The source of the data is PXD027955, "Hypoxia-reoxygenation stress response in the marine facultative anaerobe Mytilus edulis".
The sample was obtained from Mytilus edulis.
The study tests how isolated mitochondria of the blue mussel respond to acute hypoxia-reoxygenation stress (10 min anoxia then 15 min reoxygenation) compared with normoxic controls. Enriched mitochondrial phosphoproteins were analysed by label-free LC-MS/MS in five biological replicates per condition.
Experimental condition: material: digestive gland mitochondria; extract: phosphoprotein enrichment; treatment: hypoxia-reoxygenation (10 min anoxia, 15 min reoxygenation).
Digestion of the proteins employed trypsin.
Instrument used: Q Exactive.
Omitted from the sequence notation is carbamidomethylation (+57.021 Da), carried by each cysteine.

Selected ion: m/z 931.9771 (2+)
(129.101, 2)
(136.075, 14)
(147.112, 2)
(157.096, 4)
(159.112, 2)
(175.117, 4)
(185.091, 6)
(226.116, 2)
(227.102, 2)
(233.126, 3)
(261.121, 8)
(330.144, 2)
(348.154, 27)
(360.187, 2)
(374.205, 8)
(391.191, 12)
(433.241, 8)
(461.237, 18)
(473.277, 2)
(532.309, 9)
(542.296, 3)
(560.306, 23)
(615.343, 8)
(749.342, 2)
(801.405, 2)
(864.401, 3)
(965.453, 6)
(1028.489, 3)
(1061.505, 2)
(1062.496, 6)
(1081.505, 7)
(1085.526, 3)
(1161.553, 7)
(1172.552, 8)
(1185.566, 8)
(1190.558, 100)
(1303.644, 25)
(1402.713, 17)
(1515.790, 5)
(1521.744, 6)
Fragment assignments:
| m/z | ion |
|---|---|
| 175.117 | y1 +R |
| 391.191 | y3 +SE |
| 864.401 | y8 |
| 965.453 | y9 +T |
| 1190.558 | y11 +PQ |
| 1303.644 | y12 +I |
| 1402.713 | y13 +V |
| 1515.790 | y14 +I |
| 185.091 | b2 +SP |
| 348.154 | b3 +Y |
| 461.237 | b4 +I |
| 560.306 | b5 +V |
| 1172.552 | y11-H2O |
| 330.144 | b3-H2O |
| 542.296 | b5-H2O |
| 157.096 | a2 |
| 433.241 | a4 |
| 532.309 | a5 |
| 226.116 | internal PQ |
| 233.126 | internal PY-CO |
| 261.121 | internal PY |
| 374.205 | internal PYI |
| 473.277 | internal PYIV |
| 136.075 | imm Y |
Peptide candidates:
- SPYIVIPQTGTLSDSER, probability 99%
Chemical formula: C81H131N21O29
Precursor error: -1.3 ppm
Bond coverage: 9 of 16
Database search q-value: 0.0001
Observed mass: 1861.940 Da
Residues whose order the peaks leave open: S1-P2, P7-Q8, G10-D14, S15-E16